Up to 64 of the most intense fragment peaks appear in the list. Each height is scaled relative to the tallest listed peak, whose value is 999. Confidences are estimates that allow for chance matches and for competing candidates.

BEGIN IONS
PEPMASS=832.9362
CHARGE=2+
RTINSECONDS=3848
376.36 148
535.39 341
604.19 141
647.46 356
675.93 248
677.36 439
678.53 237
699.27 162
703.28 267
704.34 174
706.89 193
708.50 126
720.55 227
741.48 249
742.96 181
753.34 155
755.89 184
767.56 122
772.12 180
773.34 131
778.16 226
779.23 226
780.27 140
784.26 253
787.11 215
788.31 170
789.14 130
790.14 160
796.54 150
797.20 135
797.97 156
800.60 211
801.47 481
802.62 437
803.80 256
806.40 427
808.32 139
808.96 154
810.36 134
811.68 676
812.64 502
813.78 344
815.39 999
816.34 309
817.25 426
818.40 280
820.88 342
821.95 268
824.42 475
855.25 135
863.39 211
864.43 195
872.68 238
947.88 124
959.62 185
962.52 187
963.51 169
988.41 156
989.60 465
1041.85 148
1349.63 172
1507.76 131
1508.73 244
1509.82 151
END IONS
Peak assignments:
703.28 → y6+
988.41 → y8+ +WV
677.36 → b4+
863.39 → b5+ +W
962.52 → b6+ +V
824.42 → prec-H2O++
678.53 → b4+ 13C
Candidate: [TMT6plex]-SC[Carbamidomethyl]AEWVSLSK[Acetyl]AR - 90%
Modifications: a TMT 6/10/11-plex tag on the N-terminus, carbamidomethylation on C2 and acetylation on K10; Calculated monoisotopic mass: 1663.8555 Da; Precursor mass error: +1.4 ppm; Matched intensity: 12%; Cleavages seen: 3 of 11; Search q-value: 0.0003; Protein match: ATP synthase peripheral stalk subunit d, mitochondrial (ATP5PD, O75947); Order not shown by the fragments: S1-E4, S7-R12

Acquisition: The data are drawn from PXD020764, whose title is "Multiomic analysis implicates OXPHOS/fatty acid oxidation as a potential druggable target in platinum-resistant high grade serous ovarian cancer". Sample species: Homo sapiens. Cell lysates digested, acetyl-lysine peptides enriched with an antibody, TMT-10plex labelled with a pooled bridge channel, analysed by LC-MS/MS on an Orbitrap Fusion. The digesting enzyme was trypsin. Spectra were recorded on Orbitrap Fusion using CID fragmentation. Fragment tolerance: 0.5 m/z.